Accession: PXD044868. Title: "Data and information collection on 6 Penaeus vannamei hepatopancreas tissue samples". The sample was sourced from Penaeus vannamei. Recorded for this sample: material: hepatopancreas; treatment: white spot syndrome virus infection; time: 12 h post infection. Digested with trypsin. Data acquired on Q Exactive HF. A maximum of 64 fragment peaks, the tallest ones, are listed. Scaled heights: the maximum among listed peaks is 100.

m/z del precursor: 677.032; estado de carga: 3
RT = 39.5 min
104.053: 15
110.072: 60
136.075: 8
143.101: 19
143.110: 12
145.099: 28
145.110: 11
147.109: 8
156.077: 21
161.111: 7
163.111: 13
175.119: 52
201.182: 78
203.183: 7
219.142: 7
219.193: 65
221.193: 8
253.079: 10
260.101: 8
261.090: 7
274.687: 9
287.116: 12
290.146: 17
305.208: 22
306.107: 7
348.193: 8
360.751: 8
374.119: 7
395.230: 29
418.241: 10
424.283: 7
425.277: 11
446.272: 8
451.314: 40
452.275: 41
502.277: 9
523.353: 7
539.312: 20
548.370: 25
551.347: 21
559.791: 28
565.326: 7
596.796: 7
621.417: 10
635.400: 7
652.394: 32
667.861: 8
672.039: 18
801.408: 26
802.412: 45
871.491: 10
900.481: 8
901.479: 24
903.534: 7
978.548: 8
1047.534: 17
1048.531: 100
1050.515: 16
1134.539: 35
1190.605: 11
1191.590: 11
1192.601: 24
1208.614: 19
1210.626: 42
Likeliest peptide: (itraq8)-SFIHVDDFESPK(itraq8) [secure]
Modified residues: an iTRAQ 8-plex tag on the N-terminus and an iTRAQ 8-plex tag on K12; Calculated mass: 2028.0778 Da; Matched intensity: 20%; Cleavages seen: 8 of 11; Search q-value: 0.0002; Source protein: Fucosyltransferase (C7M84_021852, A0A3R7PVH1); Protein's organism: Penaeus vannamei
Peak labels:
imm(H)	110.072
y(2)++	274.687
b(4)++	395.230
y(1)	451.314
b(6)++	502.277
b(2)	539.312
y(2)	548.370
b(7)++	559.791
y(3)	635.400
b(3)	652.394